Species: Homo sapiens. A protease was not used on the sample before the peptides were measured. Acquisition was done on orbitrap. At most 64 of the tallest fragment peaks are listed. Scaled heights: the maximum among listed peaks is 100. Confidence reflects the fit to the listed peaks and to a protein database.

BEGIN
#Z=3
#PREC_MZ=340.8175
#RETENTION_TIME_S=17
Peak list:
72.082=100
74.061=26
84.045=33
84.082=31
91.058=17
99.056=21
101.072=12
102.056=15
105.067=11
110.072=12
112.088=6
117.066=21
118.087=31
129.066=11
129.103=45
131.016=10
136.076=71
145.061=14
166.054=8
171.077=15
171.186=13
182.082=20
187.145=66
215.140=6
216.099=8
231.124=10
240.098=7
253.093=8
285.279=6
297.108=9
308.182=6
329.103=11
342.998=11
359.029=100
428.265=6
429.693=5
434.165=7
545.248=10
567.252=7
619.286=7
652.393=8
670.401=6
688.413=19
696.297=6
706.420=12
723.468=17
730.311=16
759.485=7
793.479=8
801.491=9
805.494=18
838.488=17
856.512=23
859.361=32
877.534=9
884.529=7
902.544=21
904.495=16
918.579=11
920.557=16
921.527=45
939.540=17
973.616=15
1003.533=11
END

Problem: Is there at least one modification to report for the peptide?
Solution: No, there is none to report.

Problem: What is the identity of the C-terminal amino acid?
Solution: Tyrosine (Y).

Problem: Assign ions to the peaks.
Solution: y1 = 182.082, y2 = 297.108, y3 = 434.165, y5 = 619.286, b2 = 145.061, y6-18 = 730.311, y7-17 = 859.361, y7-18^2 = 429.693, a2 = 117.066, imm(E-18) = 84.045, imm(K-17) = 84.082, imm(Q) = 101.072, imm(E) = 102.056, imm(H) = 110.072, imm(Y) = 136.076

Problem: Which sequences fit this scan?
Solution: {"GSQEGKHDY": "very high, 99%"}

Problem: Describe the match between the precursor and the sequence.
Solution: Against the calculated m/z of 340.8176, the error is -0.2 ppm.

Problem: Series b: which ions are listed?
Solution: b2.

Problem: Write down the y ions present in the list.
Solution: y1, y2, y3 and y5.

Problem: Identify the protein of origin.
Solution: RNA-binding protein 10 (RBM10, P98175), residues 49 to 57.